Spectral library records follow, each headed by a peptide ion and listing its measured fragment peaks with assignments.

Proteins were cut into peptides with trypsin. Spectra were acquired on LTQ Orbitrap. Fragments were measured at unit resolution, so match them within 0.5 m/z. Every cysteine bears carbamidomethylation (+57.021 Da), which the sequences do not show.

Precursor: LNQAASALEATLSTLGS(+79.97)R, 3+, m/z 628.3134
176.34 [16]
222.21 [19]
297.09 [14]
301.23 [12] y3-H3PO4
305.19 [26]
342.09 [25] y2
368.05 [9]
371.05 [10]
373.15 [8]
390.18 [46]
399.14 [13] y3
414.45 [9]
443.70 [8]
451.01 [16]
458.21 [100]
481.65 [9]
485.10 [15]
486.52 [13]
503.14 [11]
510.36 [26]
512.39 [17]
535.74 [10] b11++
543.45 [50]
558.17 [12]
565.62 [14]
566.37 [12]
583.26 [14] b12-H2O++
607.19 [14]
610.25 [51]
611.10 [82]
613.26 [25] y5
616.46 [46]
617.28 [22]
635.91 [13] b13++
649.24 [14]
668.39 [10]
677.99 [20]
684.56 [15]
686.78 [9]
687.95 [13]
700.19 [10] y6
706.50 [9]
710.74 [11]
720.51 [8]
725.02 [12]
728.14 [22]
733.66 [51]
743.56 [9]
747.97 [8]
756.95 [8]
769.19 [35]
771.45 [18] b16++
779.81 [16]
805.60 [13]
806.33 [12]
812.46 [13]
821.41 [8]
836.99 [9]
878.09 [11]
898.39 [18] b9
927.37 [8]
977.44 [10]
1052.61 [11]
1111.54 [18]
Posterior probability: 99%

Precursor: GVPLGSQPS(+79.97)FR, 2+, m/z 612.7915
225.74 [3]
255.22 [3]
322.22 [4] y2
340.18 [7]
342.26 [3]
354.74 [4]
356.06 [4]
357.08 [4]
367.13 [2]
380.13 [2]
411.31 [4]
424.33 [2] b5
425.25 [3]
439.23 [4]
465.31 [2]
467.52 [3]
468.48 [3]
476.86 [11]
481.40 [3]
483.39 [8] a6
484.34 [3]
485.82 [100] y9-H3PO4++
488.21 [55] y4-H3PO4
489.33 [5]
492.79 [3]
494.79 [3]
499.13 [4]
508.10 [2]
520.58 [3]
524.87 [3]
525.99 [7]
526.91 [3]
537.36 [2]
541.33 [3]
544.49 [3]
551.20 [3]
553.37 [3]
554.67 [7]
555.67 [8]
586.37 [5] y4
590.31 [2]
595.25 [5]
596.34 [16]
601.06 [3]
603.73 [15] parent-H2O++
616.87 [2]
621.30 [7] b7-H2O
622.27 [3]
639.30 [27] b7
640.38 [3] b7 iso1
649.08 [2]
670.90 [2]
671.62 [2]
703.85 [2]
713.97 [3]
740.76 [8]
753.75 [3]
760.48 [9] y7-H3PO4
776.60 [3]
784.27 [2]
801.34 [3] y6
858.40 [16] y7
1030.41 [3]
1068.52 [5] y9
Posterior probability: 99%

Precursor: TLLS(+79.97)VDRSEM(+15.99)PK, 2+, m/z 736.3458
215.16 [8] b2
226.26 [6] y2-H2O
244.27 [9] y2
327.31 [7]
391.22 [9] y3
398.38 [7]
458.00 [8]
491.91 [6]
505.81 [7]
520.63 [13]
522.67 [6]
534.02 [10]
548.46 [50]
573.00 [9] y9++
580.34 [74] y10-H3PO4++
582.58 [11]
601.99 [8]
605.02 [11]
607.14 [13] y5
611.47 [7] b6-H3PO4
619.67 [9]
628.12 [22]
630.45 [12]
644.89 [11]
646.53 [33]
664.50 [8]
669.53 [17]
678.33 [100]
679.32 [10]
699.84 [12]
714.69 [10]
727.75 [44] parent-H2O++
763.45 [16] y6
764.53 [12]
769.45 [10]
779.14 [7]
781.24 [18]
829.97 [6]
830.83 [9]
854.61 [8] b8-H3PO4
878.21 [13] y7
898.24 [7]
916.47 [10]
921.09 [7]
965.40 [25]
966.59 [6]
977.49 [13] y8
978.41 [12]
982.55 [15]
983.45 [35] b9-H3PO4
984.69 [10]
1046.62 [8] y9-H3PO4
1047.44 [10]
1066.66 [29]
1067.41 [10]
1081.45 [15] b9
1095.93 [16]
1130.59 [34] b10-H3PO4
1131.25 [9]
1159.57 [8] y10-H3PO4
1160.68 [7] y10-H3PO4 iso1
1228.54 [10] b10
1229.70 [9] b10 iso1
1246.90 [7]
Posterior probability: 98%